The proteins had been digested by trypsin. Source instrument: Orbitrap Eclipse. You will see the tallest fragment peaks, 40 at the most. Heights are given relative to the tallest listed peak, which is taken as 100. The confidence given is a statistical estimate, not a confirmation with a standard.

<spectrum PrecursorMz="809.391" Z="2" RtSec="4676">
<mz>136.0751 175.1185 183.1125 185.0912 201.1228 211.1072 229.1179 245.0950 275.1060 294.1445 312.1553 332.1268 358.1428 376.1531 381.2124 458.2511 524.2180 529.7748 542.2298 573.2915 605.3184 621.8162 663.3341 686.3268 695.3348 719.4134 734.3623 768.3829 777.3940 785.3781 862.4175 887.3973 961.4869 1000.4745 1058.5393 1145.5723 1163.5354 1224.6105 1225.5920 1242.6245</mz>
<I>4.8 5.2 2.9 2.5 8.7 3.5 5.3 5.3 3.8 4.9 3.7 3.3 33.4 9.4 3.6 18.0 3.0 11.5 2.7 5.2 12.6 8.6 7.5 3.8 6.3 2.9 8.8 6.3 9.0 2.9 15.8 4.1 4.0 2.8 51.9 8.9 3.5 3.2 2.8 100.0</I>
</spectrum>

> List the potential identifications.
EVM(+15.99)PSPVQEFPWR (prob. 99%)

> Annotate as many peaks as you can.
175.12 is y1 | 458.25 is y3 | 605.32 is y4 | 734.36 is y5 | 862.42 is y6 | 961.49 is y7 | 1058.54 is y8 | 529.77 is y8^2 | 1145.57 is y9 | 573.29 is y9^2 | 1242.62 is y10 | 621.82 is y10^2 | 695.33 is y11^2 | 229.12 is b2 | 376.15 is b3 | 1224.61 is y10-H2O | 1225.59 is y10-NH3 | 663.33 is y11-CH4SO^2 | 686.33 is y11-H2O^2 | 211.11 is b2-H2O | 312.16 is b3-CH4SO | 358.14 is b3-H2O | 542.23 is b5-H2O | 201.12 is a2 | 777.39 is precursor-CH4SO^2 | 185.09 is int(PS) | 245.10 is int(M(+15.99)P) | 332.13 is int(M(+15.99)PS) | 381.21 is int(PSPV)

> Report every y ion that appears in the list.
y1, y3, y4, y5, y6, y7, y8, y9, y10 and y11.

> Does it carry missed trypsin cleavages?
It has none.

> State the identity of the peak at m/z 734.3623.
Assignment for m/z 734.3623: y5, i.e. the last 5 residues (EFPWR), charge 1+.

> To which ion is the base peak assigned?
That's y10 at m/z 1242.6245, in other words the last 10 residues (PSPVQEFPWR), charge 1+.